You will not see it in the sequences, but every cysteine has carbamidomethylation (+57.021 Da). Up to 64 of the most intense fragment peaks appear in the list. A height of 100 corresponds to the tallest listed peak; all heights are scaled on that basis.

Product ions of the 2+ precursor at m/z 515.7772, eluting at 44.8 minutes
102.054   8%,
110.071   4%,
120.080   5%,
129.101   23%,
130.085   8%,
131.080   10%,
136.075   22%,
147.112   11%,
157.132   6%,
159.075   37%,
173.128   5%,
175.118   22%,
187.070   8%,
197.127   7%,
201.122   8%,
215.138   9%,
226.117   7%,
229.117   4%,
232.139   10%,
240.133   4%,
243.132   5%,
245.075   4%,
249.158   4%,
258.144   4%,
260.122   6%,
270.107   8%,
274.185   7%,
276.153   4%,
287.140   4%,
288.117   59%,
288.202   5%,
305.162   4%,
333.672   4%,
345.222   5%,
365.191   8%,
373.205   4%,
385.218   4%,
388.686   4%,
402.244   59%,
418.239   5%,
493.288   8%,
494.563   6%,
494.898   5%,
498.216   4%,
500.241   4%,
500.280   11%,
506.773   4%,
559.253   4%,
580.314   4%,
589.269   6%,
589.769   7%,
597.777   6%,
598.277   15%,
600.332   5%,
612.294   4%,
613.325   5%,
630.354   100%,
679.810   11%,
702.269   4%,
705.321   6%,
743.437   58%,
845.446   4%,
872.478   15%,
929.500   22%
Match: TGEIDIGIGR
Probability correct: 80%
Alternatives: TGEIDLGIGR, 20%
The sequence fits with Ile and with Leu.
Neutral mass: 1029.540 Da
Annotated peaks, taking the likeliest candidate: {"102.054": "imm E", "131.080": "a2", "159.075": "b2", "175.118": "y1", "187.070": "int(GE)", "201.122": "int(ID-CO)", "215.138": "int(EI-CO)", "229.117": "int(ID)", "232.139": "y2", "243.132": "int(EI)", "260.122": "a3", "270.107": "b3-H2O", "288.117": "b3", "345.222": "y3", "385.218": "y4-NH3", "402.244": "y4", "498.216": "b5-H2O", "506.773": "precursor-H2O 2+", "613.325": "y6-NH3", "630.354": "y6", "743.437": "y7", "872.478": "y8", "929.500": "y9"}

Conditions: Proteins were subjected to digestion with trypsin. Acquisition: HCD on Orbitrap Fusion Lumos.